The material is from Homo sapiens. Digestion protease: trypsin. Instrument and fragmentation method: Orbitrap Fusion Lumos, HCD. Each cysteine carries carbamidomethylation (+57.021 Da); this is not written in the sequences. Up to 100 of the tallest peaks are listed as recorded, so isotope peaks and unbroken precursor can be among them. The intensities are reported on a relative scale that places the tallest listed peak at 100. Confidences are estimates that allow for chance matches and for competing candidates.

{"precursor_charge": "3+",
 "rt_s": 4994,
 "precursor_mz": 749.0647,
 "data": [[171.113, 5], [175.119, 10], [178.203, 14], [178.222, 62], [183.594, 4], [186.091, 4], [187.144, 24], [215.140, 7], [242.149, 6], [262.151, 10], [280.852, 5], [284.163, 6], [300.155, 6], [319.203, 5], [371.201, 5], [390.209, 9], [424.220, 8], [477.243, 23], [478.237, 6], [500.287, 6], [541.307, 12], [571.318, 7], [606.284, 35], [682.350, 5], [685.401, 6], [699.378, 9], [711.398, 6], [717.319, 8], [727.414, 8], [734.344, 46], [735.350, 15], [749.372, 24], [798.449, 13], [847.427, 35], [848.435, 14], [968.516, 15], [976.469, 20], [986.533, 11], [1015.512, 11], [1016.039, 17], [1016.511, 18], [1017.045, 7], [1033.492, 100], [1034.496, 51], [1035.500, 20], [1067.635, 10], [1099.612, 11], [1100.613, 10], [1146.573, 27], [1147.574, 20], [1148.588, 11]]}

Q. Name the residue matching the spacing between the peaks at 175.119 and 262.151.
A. Spacing 87.032 -> serine (S), residue mass 87.032.

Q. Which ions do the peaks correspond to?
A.
ion	m/z
internal LG	171.113
y1	175.119
internal LQ	242.149
y2	262.151
internal LGE	300.155
y3	390.209
y7^2	424.220
y4	477.243
b4	500.287
b10-18^2	541.307
b5	571.318
y5	606.284
b6-17	682.350
b6	699.378
y6-17	717.319
y6	734.344
y6 13C	735.350
b7	798.449
y7	847.427
y7 13C	848.435
b9-18	968.516
y8	976.469
b9	986.533
y9	1033.492
y9 13C	1034.496
y9 13C2	1035.500
b10	1099.612
b10 13C	1100.613
y10	1146.573
y10 13C	1147.574

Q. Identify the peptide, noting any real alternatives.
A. ASVK[+114.0429]AQVTSLLGELQESQSR
ID confidence: very high, 99%